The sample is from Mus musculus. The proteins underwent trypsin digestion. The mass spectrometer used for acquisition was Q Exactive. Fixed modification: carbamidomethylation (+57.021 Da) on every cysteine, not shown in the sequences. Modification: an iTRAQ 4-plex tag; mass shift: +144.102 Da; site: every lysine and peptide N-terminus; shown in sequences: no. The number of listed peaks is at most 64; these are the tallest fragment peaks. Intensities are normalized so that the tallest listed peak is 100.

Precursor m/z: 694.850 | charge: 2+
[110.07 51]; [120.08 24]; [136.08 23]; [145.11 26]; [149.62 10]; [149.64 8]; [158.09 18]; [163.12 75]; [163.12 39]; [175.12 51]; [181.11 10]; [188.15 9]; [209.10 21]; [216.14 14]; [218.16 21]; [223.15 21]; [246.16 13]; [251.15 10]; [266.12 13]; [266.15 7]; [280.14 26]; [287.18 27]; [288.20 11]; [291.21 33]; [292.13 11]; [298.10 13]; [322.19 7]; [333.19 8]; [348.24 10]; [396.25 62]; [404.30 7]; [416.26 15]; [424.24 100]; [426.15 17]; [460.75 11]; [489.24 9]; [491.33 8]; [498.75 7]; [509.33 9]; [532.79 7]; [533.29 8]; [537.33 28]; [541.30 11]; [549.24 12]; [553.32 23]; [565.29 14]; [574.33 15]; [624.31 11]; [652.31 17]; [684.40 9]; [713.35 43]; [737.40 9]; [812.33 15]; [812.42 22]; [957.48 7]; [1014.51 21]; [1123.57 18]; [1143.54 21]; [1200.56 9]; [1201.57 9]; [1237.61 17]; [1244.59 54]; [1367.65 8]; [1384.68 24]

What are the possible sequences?
TEGGYYQITGR, 0.99

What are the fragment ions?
[(175.12, "y1"), (333.19, "y3"), (574.33, "y5"), (737.40, "y6"), (957.48, "y8"), (1143.54, "y10"), (246.16, "b1"), (489.24, "b4"), (652.31, "b5"), (158.09, "y1-NH3"), (498.75, "y9-H2O²⁺"), (218.16, "a1"), (624.31, "a5"), (136.08, "immonium Y"), (145.11, "intact tag")]

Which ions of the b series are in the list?
b1, b4 and b5.

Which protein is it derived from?
Acetyl-coenzyme A synthetase 2-like, mitochondrial (Acss1, Q99NB1), residues 531 to 541.